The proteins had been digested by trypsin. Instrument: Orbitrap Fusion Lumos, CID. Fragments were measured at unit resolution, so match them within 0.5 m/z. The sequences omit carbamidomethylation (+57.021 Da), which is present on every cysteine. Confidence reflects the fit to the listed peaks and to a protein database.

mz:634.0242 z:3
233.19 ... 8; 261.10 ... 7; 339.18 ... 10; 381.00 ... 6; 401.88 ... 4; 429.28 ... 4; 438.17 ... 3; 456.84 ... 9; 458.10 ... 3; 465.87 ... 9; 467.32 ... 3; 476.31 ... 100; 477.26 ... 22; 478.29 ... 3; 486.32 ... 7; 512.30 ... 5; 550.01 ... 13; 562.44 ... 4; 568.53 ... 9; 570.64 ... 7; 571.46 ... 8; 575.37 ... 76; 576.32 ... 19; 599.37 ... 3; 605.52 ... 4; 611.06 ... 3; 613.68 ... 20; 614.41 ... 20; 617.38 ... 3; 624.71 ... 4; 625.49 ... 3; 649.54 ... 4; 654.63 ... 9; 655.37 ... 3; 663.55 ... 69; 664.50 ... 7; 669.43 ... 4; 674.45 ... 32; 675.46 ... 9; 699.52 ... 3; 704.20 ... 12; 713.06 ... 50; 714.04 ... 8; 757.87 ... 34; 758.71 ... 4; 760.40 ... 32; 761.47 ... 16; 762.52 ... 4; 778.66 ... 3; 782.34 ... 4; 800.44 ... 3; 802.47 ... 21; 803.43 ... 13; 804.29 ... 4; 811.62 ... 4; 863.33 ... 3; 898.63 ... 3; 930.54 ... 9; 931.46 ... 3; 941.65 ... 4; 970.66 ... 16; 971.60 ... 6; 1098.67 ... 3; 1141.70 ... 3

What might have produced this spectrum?
* RGQAVTFPLQQVVPGFR (confidence 99%)

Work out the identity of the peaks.
476.31 -> y(4) | 575.37 -> y(5) +V | 674.45 -> y(6) +V | 802.47 -> y(7) +Q | 401.88 -> y(7)++ | 930.54 -> y(8) +Q | 465.87 -> y(8)++ | 512.30 -> b(5) | 760.40 -> b(7) +TF | 429.28 -> b(8)++ +P | 970.66 -> b(9) +L | 1098.67 -> b(10) +Q | 550.01 -> b(10)++ | 613.68 -> b(11)++ +Q | 663.55 -> b(12)++ +V | 713.06 -> b(13)++ +V | 654.63 -> b(12)-H2O++ | 704.20 -> b(13)-H2O++ | 477.26 -> y(4) isotope | 576.32 -> y(5) isotope | 675.46 -> y(6) isotope | 803.43 -> y(7) isotope | 931.46 -> y(8) isotope | 971.60 -> b(9) isotope

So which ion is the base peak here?
That's y(4) at m/z 476.31, in other words the last 4 residues (PGFR), charge 1+.